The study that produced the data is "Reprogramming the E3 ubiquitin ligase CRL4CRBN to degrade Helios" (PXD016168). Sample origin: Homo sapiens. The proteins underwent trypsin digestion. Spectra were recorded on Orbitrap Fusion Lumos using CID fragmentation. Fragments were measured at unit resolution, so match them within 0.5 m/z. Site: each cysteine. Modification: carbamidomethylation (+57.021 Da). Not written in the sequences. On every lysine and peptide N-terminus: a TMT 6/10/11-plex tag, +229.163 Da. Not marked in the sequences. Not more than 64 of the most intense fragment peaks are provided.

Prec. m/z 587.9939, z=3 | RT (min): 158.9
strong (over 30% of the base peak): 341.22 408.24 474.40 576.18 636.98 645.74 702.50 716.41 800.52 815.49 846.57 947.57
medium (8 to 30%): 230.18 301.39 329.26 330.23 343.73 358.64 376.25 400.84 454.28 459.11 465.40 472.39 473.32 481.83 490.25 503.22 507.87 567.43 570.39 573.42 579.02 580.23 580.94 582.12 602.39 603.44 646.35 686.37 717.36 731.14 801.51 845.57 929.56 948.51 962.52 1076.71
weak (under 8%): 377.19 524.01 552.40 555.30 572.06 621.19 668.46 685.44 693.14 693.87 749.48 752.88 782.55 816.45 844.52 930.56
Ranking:
  GTDVNVFNT[Dehydrated]ILTTR: 0.75
  GTDVNVFNTILTT[Dehydrated]R: 0.10
Too few site-determining ions to place the modification firmly.
Protein: Annexin A1 (ANXA1, P04083)
Organism: Homo sapiens
Peaks accounted for, taking the likeliest candidate: {"y4+": 490.25, "y5+": 603.44, "y6+": 686.37, "y6++": 343.73, "y7+": 800.52, "y7++": 400.84, "y8+": 947.57, "y8++": 474.40, "y9++": 524.01, "y10++": 580.94, "b3+": 503.22, "b4+": 602.39, "b5+": 716.41, "b6+": 815.49, "b6++": 408.24, "b7+": 962.52, "b7++": 481.83, "b8+": 1076.71, "b10++": 636.98, "b11++": 693.87, "y6-H2O+": 668.46, "y7-H2O+": 782.55, "y8-H2O+": 929.56, "y8-H2O++": 465.40, "prec-H2O+++": 582.12, "b5+ 13C": 717.36, "y7+ 13C": 801.51, "b6+ 13C": 816.45, "y8+ 13C": 948.51}